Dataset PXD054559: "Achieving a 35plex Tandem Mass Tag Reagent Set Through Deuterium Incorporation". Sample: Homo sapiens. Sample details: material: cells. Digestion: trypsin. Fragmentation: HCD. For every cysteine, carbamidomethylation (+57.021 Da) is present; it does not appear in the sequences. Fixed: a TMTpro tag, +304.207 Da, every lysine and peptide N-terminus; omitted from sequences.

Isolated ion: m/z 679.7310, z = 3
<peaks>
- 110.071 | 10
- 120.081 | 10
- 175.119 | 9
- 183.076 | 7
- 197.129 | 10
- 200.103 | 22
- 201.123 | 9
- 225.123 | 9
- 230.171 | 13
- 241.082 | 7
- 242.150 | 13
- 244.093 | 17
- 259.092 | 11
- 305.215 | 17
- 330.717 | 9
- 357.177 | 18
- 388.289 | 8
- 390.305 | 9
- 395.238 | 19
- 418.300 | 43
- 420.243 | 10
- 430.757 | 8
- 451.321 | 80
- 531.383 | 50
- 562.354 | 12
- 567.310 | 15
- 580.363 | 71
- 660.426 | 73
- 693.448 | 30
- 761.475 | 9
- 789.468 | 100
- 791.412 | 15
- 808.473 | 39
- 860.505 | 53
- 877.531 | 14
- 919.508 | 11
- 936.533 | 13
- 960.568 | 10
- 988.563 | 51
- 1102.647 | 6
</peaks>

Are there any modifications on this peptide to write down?
No, none to report.

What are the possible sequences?
* LLEEAQLQDLEK (confident)

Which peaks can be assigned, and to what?
200.103 internal AQ
241.082 internal EE-H2O
242.150 internal QL
244.093 internal QD
259.092 internal EE
305.215 intact tag
357.177 internal LQD
390.305 a1+
418.300 b1+
451.321 y1+
531.383 b2+
562.354 y2-H2O+
580.363 y2+
660.426 b3+
693.448 y3+
761.475 a4+
789.468 b4+
808.473 y4+
860.505 b5+
919.508 y5-NH3+
936.533 y5+
960.568 a6+
988.563 b6+